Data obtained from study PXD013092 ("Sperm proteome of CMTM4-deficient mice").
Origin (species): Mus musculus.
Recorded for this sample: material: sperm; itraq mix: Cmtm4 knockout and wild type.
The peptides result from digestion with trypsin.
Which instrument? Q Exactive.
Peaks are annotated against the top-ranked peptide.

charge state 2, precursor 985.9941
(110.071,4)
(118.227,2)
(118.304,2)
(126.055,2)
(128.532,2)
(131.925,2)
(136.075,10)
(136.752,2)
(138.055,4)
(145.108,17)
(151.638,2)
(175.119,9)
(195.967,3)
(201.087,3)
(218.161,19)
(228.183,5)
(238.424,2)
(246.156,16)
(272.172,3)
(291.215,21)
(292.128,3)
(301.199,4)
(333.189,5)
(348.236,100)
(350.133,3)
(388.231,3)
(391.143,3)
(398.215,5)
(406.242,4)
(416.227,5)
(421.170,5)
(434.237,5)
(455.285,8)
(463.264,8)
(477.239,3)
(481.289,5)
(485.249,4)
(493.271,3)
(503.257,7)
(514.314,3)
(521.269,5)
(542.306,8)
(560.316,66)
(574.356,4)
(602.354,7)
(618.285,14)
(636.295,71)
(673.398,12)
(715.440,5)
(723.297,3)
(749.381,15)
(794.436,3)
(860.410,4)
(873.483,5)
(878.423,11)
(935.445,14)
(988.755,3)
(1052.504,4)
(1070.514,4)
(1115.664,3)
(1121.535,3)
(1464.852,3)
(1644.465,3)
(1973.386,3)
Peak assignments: y2 348.236; b5 636.295; y4 560.316; y1 291.215; a1 218.161; cleaved tag 145.108; b1 246.156; b6 749.381; b8 935.445; b5-H2O 618.285; y5 673.398; b7 878.423; imm. Y 136.075; y3 463.264; y4-H2O 542.306; b4-H2O 503.257; b3 434.237; b2 333.189; int(EGYA) 421.170; y7 873.483; b4 521.269; b3-H2O 416.227; a3 406.242; b7-H2O 860.410; int(EGY) 350.133; int(AE) 201.087; a4 493.271; int(STSD) 391.143; int(GYA) 292.128
Top candidate: (+144.10)-TSTSDIEGYAELPDGK(+144.10) (99%)
Chemical formula: C79[13C]6H135N19[15N]2O32
Theoretical neutral mass: 1969.9724 Da
Explained intensity: 79%
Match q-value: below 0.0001
From protein: Cilia- and flagella-associated protein 44 (Cfap44, E9Q5M6)
Organism: Mus musculus
Measured neutral mass: 1969.974 Da
Order not shown by the fragments: A10-E11